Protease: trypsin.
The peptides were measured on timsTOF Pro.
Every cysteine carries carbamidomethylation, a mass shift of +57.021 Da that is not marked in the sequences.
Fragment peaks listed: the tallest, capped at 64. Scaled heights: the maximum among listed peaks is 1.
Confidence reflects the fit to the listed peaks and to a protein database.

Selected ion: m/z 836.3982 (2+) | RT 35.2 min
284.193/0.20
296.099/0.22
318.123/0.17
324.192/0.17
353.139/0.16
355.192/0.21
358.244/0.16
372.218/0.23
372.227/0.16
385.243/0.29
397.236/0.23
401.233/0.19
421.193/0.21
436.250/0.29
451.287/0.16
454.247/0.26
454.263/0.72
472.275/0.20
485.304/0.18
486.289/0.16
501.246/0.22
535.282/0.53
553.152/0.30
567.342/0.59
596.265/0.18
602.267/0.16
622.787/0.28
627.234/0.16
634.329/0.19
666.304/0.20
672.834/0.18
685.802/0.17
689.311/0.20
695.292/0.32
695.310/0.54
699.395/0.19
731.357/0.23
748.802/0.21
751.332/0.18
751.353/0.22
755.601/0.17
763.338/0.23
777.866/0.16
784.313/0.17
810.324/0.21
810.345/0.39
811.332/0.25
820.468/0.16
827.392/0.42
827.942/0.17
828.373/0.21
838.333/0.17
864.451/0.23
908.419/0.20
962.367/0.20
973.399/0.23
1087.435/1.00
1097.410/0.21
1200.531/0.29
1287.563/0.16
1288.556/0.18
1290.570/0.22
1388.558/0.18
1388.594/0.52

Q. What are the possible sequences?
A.
  VAITSLNYDCYPQK 0.99

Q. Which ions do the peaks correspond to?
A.
284.193 b3+
355.192 y3-NH3+
372.227 y3+
385.243 b4+
454.263 b5-H2O+
472.275 b5+
535.282 y4+
567.342 b6-H2O+
685.802 y11-H2O++
695.310 y5+
699.395 b7+
751.353 y12++
777.866 y13-H2O++
810.345 y6+
827.392 prec-H2O++
973.399 y7+
1087.435 y8+
1200.531 y9+
1287.563 y10+
1288.556 y10+ M+1
1388.594 y11+

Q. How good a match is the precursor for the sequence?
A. Since the calculated m/z is 836.4060, the error works out to -9.3 ppm.